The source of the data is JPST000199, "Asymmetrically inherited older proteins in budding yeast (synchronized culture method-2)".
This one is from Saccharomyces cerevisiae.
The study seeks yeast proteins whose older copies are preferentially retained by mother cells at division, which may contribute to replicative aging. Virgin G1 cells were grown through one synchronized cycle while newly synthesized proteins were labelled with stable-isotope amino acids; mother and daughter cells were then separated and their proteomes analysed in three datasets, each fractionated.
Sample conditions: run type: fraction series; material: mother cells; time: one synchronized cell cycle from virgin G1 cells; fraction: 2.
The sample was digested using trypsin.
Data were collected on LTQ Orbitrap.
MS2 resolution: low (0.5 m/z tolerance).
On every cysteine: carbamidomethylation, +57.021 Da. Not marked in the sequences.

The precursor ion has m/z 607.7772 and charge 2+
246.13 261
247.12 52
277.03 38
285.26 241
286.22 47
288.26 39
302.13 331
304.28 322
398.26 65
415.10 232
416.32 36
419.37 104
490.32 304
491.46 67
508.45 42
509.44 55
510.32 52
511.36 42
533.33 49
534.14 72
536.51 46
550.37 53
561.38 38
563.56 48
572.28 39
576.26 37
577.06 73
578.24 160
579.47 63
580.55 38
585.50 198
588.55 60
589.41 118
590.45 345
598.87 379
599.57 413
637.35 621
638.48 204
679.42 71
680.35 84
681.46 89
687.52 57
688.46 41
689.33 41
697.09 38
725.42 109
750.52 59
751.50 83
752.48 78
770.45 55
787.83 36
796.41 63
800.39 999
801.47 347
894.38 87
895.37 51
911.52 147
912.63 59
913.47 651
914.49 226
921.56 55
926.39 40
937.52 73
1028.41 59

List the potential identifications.
WDIYFADER 0.99

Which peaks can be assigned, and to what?
302.13 (b2), 304.28 (y2), 415.10 (b3), 419.37 (y3), 490.32 (y4), 491.46 (y4 iso1), 578.24 (b4), 598.87 (precursor-H2O++), 637.35 (y5), 638.48 (y5 iso1), 725.42 (b5), 796.41 (b6), 800.39 (y6), 801.47 (y6 iso1), 911.52 (b7), 912.63 (b7 iso1), 913.47 (y7), 914.49 (y7 iso1)

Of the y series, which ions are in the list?
y2, y3, y4, y5, y6 and y7.

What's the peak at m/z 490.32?
The ion y4 accounts for m/z 490.32: the last 4 residues (ADER), charge 1+.

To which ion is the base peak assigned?
m/z 800.39 is identified as y6, representing the last 6 residues (YFADER), charge 1+.

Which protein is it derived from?
6-phosphogluconolactonase-like protein 1 (SOL1, P50278), residues 120 to 128; number of other genes with the same peptide: 1.